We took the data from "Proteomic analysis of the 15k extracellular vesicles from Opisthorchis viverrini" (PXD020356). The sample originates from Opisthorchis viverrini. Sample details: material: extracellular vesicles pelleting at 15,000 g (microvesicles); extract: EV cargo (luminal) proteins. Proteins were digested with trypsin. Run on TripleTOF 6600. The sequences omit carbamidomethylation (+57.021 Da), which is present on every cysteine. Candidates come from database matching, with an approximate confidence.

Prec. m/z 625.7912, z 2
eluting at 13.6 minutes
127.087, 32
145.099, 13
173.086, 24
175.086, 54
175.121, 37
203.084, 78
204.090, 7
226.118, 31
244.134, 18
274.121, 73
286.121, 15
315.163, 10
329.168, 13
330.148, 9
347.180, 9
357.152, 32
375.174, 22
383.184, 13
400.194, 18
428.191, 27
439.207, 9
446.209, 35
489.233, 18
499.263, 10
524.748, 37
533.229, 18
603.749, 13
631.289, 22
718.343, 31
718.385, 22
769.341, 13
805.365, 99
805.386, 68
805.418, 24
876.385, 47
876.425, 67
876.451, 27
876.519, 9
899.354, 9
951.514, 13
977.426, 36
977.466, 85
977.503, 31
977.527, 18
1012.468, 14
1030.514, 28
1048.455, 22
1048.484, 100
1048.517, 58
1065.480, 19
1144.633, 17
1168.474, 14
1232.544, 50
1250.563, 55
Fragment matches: 175.12 (y1); 718.34 (y6); 805.39 (y7); 876.43 (y8); 977.47 (y9); 489.23 (y9 2+); 1048.52 (y10); 524.75 (y10 2+); 203.08 (b2); 274.12 (b3); 375.17 (b4); 446.21 (b5); 533.23 (b6); 499.26 (y4-NH3); 357.15 (b4-H2O); 428.19 (b5-H2O)
Rank 1: AMATASSDNNLR
Match confidence: 99%
Molecular formula: C48H83N17O20S
Error: -3.4 ppm
Explained intensity: 42%
Backbone bonds with an ion: 6 of 11
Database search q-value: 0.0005
Protein: Uncharacterized protein (T265_16176, A0A074YTZ2)
Taxon: Opisthorchis viverrini
Precursor neutral mass: 1249.568 Da